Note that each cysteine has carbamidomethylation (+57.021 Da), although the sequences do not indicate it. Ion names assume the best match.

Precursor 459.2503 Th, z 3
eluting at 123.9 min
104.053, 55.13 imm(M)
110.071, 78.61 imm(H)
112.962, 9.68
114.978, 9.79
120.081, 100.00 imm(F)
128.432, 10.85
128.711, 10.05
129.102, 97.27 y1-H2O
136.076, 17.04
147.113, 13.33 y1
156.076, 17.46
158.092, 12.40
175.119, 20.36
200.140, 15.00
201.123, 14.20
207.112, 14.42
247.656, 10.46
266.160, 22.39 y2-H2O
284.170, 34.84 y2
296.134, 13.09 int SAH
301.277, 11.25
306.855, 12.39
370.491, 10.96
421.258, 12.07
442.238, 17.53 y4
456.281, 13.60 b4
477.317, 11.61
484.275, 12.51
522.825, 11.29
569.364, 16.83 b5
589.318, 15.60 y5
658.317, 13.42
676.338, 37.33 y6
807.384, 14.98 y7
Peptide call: LKVDLMSFSAHK
ID confidence: high
Mods: none | Molecular formula: C62H102N16O17S | Calculated mass: 1374.7330 Da | Intensity explained: 67% | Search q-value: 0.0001 | From protein: Cysteine desulfurase IscS (iscS, A0ABR4R9D3) | Measured neutral mass: 1374.729 Da

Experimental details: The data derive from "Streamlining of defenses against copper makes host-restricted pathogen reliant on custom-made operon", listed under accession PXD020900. Sample source (organism): Bordetella bronchiseptica. Recorded for this sample: material: cells; medium: Stainer-Scholte medium. Digestion of the proteins employed trypsin. Note that the instrument was Q Exactive.